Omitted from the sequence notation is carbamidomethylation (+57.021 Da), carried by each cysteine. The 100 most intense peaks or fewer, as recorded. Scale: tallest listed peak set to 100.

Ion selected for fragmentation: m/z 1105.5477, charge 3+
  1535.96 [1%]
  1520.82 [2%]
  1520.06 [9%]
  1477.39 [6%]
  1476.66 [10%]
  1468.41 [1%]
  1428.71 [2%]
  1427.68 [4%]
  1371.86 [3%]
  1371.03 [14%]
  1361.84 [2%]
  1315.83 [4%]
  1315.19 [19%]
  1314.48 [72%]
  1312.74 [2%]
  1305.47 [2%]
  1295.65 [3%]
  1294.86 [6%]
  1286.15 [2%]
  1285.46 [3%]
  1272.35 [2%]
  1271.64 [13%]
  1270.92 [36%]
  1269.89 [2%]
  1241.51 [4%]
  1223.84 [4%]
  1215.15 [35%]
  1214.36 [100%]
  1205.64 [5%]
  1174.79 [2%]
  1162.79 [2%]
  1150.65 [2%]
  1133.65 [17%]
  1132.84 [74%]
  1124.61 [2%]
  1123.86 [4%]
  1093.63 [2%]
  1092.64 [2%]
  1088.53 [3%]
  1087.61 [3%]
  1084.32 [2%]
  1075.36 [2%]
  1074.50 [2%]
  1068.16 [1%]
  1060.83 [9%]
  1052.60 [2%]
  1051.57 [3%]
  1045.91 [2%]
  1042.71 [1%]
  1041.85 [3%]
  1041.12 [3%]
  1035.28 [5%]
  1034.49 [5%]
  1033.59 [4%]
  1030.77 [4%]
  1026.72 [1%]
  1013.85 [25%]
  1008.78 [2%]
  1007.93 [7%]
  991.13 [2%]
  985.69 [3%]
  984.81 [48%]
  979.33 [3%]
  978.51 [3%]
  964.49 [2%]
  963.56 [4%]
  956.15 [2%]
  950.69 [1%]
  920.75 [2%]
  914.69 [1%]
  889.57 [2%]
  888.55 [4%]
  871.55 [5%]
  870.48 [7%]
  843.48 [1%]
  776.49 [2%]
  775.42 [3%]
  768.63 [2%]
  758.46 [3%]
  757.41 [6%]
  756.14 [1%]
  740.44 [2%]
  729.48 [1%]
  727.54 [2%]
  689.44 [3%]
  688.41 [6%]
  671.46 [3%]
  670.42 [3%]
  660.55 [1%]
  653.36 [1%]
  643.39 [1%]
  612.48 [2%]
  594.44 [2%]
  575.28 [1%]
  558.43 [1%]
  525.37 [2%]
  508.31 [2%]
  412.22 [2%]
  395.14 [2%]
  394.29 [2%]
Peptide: LYSPNLSIYPVTGSGMVASTAIEGNSEGDRTK (confidence 0.90)
Chemical formula: C142H228N38O51S
Bond coverage: 9 of 31
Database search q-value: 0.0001
Protein match: SAM-dependent MTase RsmB/NOP-type domain-containing protein (Tb05.3C6.540, Q582C3)
Protein positions: 897-928
Measured neutral mass: 3313.621 Da
Ions assigned:
670.42,b6-H2O
688.41,b6
757.41,b7-H2O
963.56,y9
964.49,y9 M+1
984.81,y29^3
1013.85,y30^3
1033.59,b9-H2O
1051.57,b9
1052.60,b9 M+1
1132.84,y23^2
1214.36,y24^2
1270.92,y25^2
1314.48,y26^2
1371.03,y27^2
1427.68,y28^2
1476.66,y29^2
1520.06,y30^2

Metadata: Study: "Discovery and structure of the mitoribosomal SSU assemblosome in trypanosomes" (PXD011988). The analysed material came from Trypanosoma brucei brucei TREU927. The protease used was trypsin. MS used: LTQ Orbitrap Elite. Fragment m/z values are accurate only to about 0.5.